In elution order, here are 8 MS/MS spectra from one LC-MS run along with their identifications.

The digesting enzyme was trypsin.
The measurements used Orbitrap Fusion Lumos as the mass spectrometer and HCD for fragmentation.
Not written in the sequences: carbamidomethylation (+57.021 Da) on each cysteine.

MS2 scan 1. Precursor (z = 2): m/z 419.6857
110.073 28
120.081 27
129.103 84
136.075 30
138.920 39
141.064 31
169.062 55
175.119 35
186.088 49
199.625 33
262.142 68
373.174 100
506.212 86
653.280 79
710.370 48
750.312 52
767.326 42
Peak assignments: 262.142 y_2 +DK, 506.212 y_4 +DE, 653.280 y_5 +F, 767.326 y_6 +N, 186.088 b_2 +AN, 129.103 y_1-H2O, 373.174 y_3-H2O, 169.062 b_2-NH3, 120.081 imm F
Sequences that fit:
* ANFDEDK - confident
Mods: none
Precursor mass error: +7.6 ppm
Backbone bonds with an ion: 4 of 6

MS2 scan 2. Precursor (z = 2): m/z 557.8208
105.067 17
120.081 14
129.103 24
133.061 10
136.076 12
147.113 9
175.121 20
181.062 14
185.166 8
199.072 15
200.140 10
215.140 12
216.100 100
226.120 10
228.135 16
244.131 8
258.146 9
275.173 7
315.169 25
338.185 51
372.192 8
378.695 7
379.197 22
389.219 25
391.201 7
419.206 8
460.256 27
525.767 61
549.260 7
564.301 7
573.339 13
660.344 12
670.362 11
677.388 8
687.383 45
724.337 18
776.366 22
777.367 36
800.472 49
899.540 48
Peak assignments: 147.113 y_1 +K, 275.173 y_2 +Q, 389.219 y_3 +N, 460.256 y_4 +A, 573.339 y_5 +L, 687.383 y_6 +N, 800.472 y_7 +I, 899.540 y_8 +V, 216.100 b_2 +SQ, 315.169 b_3 +V, 129.103 y_1-H2O, 258.146 y_2-NH3, 372.192 y_3-NH3, 670.362 y_6-NH3, 199.072 b_2-NH3, 200.140 int(QV-CO), 228.135 int(QV)
Sequences that fit:
* SQVINLANQK - confident
Mods: none
Precursor mass error: +11.5 ppm
Backbone bonds with an ion: 8 of 9

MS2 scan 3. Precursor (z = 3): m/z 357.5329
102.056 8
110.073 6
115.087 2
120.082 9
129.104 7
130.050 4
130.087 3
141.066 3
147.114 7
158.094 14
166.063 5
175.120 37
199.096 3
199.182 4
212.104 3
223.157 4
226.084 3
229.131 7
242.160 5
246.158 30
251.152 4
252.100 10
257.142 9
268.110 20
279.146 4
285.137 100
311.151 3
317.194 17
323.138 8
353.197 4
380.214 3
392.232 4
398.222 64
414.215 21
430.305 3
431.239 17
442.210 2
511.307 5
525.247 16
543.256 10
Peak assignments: 175.120 y_1 +R, 246.158 y_2 +A, 317.194 y_3 +A, 431.239 y_4 +N, 285.137 b_2 +FH, 398.222 b_3 +I, 511.307 b_4 +L, 158.094 y_1-NH3, 229.131 y_2-NH3, 414.215 y_4-NH3, 543.256 y_5-NH3, 380.214 b_3-H2O, 257.142 a_2, 223.157 int(HI-CO), 251.152 int(HI), 102.056 imm E, 110.073 imm H, 120.082 imm F
Sequences that fit:
* FHILENAAR - confident
Mods: none
Precursor mass error: +9.3 ppm
Backbone bonds with an ion: 7 of 8

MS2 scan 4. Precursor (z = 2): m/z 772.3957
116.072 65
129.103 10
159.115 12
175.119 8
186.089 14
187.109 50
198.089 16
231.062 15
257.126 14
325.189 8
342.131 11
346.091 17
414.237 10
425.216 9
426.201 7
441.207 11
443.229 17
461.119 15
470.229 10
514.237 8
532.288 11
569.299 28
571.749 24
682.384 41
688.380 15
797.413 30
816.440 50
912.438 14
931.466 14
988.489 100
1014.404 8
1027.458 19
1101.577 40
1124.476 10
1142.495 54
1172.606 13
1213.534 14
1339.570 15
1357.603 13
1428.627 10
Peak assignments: 175.119 y_1 +R, 532.288 y_5, 688.380 y_7 +GV, 816.440 y_9 +GA, 931.466 y_10 +D, 988.489 y_11 +G, 1101.577 y_12 +I, 1172.606 y_13 +A, 187.109 b_2 +SV, 443.229 b_5 +ANA, 425.216 b_5-H2O, 426.201 b_5-NH3, 159.115 a_2, 186.089 int(AN), 257.126 int(ANA)
Sequences that fit:
* SVANAIGDGAGVSNVGR - probable
Mods: none
Precursor mass error: +1.2 ppm
Backbone bonds with an ion: 9 of 16

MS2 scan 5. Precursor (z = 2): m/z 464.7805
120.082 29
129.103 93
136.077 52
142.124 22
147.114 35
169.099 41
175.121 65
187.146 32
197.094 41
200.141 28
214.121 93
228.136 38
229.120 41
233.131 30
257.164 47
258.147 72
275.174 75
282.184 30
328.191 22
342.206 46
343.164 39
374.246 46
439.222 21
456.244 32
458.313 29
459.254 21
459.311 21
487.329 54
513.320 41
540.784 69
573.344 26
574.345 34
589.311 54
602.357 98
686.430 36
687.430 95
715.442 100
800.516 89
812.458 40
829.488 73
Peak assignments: 147.114 y_1 +K, 275.174 y_2 +Q, 374.246 y_3 +V, 487.329 y_4 +L, 602.357 y_5 +D, 715.442 y_6 +I, 829.488 y_7 +N, 214.121 b_2 +VN, 129.103 y_1-H2O, 257.164 y_2-H2O, 258.147 y_2-NH3, 812.458 y_7-NH3, 197.094 b_2-NH3, 328.191 int(DLV), 342.206 int(IDL), 343.164 int(NID)
Sequences that fit:
* VNIDLVQK - confident
Mods: none
Precursor mass error: +8.1 ppm
Backbone bonds with an ion: 7 of 7

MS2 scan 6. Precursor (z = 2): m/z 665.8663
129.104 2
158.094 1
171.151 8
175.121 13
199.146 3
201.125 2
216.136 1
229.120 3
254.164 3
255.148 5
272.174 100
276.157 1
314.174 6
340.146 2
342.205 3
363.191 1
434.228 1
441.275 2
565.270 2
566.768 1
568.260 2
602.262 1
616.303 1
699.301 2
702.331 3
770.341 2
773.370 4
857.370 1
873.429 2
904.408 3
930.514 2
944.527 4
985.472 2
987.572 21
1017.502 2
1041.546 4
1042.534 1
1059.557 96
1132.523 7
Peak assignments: 175.121 y_1 +R, 272.174 y_2 +P, 229.120 b_2 +EV, 342.205 b_3 +L, 441.275 b_4 +V, 944.527 b_8, 1059.557 b_9 +D, 158.094 y_1-NH3, 254.164 y_2-H2O, 255.148 y_2-NH3, 363.191 y_6-H2O^2, 873.429 y_7-NH3, 1041.546 b_9-H2O, 1042.534 b_9-NH3, 201.125 a_2
Sequences that fit:
* EVLVFAERDPR - confident
Mods: none
Precursor mass error: +10.5 ppm
Backbone bonds with an ion: 6 of 10

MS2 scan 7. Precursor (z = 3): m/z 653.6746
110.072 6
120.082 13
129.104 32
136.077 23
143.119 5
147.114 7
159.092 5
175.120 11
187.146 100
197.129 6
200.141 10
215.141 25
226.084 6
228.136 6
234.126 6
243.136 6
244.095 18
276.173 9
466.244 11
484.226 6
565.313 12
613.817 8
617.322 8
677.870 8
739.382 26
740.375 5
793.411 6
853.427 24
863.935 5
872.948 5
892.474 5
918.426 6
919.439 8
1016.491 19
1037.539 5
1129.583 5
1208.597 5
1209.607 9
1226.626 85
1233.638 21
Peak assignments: 175.120 y_1 +R, 466.244 y_3 +YQ, 565.313 y_4 +V, 739.382 y_6 +SS, 853.427 y_7 +N, 1016.491 y_8 +Y, 1129.583 y_9 +L, 1226.626 y_10 +P, 613.817 y_10^2, 677.870 y_11^2 +K, 872.948 y_14^2 +ENF, 215.141 b_2 +TL, 1209.607 y_10-NH3, 863.935 y_14-H2O^2, 197.129 b_2-H2O, 187.146 a_2, 226.084 int(EN-H2O), 243.136 int(LE), 244.095 int(EN), 276.173 int(FK), 120.082 imm F, 136.077 imm Y
Sequences that fit:
* TLENFKPLYNSSVYQR - confident
Mods: none
Precursor mass error: +6.2 ppm
Backbone bonds with an ion: 10 of 15

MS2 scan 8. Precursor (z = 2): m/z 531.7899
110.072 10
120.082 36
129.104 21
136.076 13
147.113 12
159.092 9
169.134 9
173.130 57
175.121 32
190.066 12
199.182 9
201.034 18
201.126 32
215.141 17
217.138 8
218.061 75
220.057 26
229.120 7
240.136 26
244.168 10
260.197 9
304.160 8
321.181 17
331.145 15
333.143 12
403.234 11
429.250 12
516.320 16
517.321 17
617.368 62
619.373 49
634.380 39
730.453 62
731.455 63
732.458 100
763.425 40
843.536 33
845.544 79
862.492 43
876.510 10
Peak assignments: 147.113 y_1 +K, 321.181 y_3 +SS, 634.380 y_6 +SLI, 763.425 y_7 +E, 876.510 y_8 +L, 129.104 y_1-H2O
Sequences that fit:
* ADLESLISSK - probable
Mods: none
Precursor mass error: +4.5 ppm
Backbone bonds with an ion: 5 of 9